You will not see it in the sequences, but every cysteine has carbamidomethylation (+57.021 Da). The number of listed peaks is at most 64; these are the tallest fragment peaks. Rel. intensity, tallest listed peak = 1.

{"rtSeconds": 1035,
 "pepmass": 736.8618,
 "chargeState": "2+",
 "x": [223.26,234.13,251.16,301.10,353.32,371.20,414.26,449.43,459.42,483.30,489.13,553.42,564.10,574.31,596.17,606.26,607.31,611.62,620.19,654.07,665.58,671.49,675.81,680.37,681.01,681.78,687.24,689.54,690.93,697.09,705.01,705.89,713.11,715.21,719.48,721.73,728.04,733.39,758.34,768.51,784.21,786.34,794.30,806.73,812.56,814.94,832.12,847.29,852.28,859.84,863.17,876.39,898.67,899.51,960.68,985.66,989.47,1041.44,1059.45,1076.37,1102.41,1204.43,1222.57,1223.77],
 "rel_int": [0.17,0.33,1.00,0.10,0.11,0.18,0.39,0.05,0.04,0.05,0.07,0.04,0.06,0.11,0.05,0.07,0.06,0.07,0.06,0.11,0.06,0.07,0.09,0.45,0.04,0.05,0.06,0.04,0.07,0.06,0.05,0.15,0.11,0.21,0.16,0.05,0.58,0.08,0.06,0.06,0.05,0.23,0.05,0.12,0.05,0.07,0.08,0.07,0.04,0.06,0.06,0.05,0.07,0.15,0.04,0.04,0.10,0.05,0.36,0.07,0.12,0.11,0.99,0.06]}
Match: LHYCIACAIHSK
Probability correct: 99%
Chemical formula: C64H101N19O17S2; Error: +1.8 ppm; Protein's organism: Caenorhabditis elegans; Precursor neutral mass: 1471.709 Da; Residues whose order the peaks leave open: C7-A8, S11-K12
Annotated peaks: 251.16 is b2+ | 1222.57 is y10+ | 728.04 is prec-H2O++ | 680.37 is y11++ | 414.26 is b3+ | 1059.45 is y9+ | 234.13 is y2+ | 786.34 is y7+ | 715.21 is y6+ | 371.20 is y3+ | 223.26 is a2+ | 899.51 is y8+ | 1102.41 is b9+ | 574.31 is b4+ | 989.47 is b8+ | 687.24 is b5+ | 758.34 is b6+ | 1223.77 is y10+ M+1 | 1041.44 is y9-H2O+

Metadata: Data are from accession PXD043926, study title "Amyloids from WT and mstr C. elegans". Taxonomy: Caenorhabditis elegans. Sample conditions: strain: N2; genotype: wild type; material: whole worms; time: young adult; extract: amyloid enrichment (water-recovered, NaCl-precipitated insoluble fraction). Digested with trypsin. Spectra were recorded on Orbitrap Fusion Lumos using HCD fragmentation. Fragment tolerance: 0.5 m/z.